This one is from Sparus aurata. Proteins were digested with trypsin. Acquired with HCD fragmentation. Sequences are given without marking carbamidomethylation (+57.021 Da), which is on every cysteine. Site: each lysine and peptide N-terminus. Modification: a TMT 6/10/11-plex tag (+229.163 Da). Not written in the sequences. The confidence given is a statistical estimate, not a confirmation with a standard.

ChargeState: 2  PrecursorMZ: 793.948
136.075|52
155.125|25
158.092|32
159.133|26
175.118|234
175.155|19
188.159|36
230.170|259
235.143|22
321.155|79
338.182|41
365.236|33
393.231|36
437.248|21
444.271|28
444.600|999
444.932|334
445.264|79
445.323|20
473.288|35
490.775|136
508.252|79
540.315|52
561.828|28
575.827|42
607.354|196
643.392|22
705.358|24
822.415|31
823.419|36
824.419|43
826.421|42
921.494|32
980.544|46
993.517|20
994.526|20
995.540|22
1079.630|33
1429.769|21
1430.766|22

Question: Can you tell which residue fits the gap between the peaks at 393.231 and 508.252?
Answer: The gap is 115.021, which matches aspartate (D), residue mass 115.027.

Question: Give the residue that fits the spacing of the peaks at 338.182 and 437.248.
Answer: The observed gap, 99.066, agrees with the residue mass of valine (V), 99.068.

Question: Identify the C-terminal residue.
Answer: Arginine (R).

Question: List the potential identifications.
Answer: YDKDVAVYR
Estimated probability: 99%

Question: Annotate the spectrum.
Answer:
175.118	y(1)
338.182	y(2)
437.248	y(3)
607.354	y(5)
393.231	b(1)
508.252	b(2)
980.544	b(4)
490.775	b(4)^2+
540.315	b(5)^2+
575.827	b(6)^2+
158.092	y(1)-17
321.155	y(2)-17
705.358	y(6)-17
365.236	a(1)
643.392	KDVA internal
136.075	imm(Y)
230.170	intact tag

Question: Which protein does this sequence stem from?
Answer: High mobility group protein B2 (HMGB2, A0A671UQI4), residues 155 to 163.

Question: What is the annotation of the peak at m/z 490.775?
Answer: The ion b(4)^2+ accounts for m/z 490.775: the first 4 residues (YDKD), charge 2+.

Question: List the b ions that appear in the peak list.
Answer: b1, b2, b4, b5 and b6.

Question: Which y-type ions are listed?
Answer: y1, y2, y3 and y5.